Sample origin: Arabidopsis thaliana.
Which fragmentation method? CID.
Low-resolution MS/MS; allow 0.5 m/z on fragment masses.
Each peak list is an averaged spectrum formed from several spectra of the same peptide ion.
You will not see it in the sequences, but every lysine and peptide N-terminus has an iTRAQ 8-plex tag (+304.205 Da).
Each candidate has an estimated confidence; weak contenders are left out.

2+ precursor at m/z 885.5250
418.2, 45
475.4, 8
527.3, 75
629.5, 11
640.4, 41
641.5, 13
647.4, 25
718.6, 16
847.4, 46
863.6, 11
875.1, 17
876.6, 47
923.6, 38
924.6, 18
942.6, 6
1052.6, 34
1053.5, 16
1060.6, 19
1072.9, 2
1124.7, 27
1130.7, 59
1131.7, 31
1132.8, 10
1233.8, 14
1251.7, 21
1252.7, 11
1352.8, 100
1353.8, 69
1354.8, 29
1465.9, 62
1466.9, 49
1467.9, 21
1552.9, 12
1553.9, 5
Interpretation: LTQAELVALPTGPR (prob. 99%)
PTMs: only the fixed ones
Share of listed intensity explained: 72%
Bonds covered: 7 of 13
Order taken from the database: L6-A8, P10-R14
Explained peaks:
y5+	527.3
y6+	640.4
y9+	923.6
y10+	1052.6
y12+	1251.7
y13+	1352.8
b1+	418.2
b3+	647.4
b4+	718.6
b5+	847.4
b8+	1130.7
b3-H2O+	629.5
b6-H2O+	942.6
p-H2O++	876.6
y6+ isotope	641.5
y9+ isotope	924.6
y10+ isotope	1053.5
b8+ isotope	1131.7
y12+ isotope	1252.7
y13+ isotope	1353.8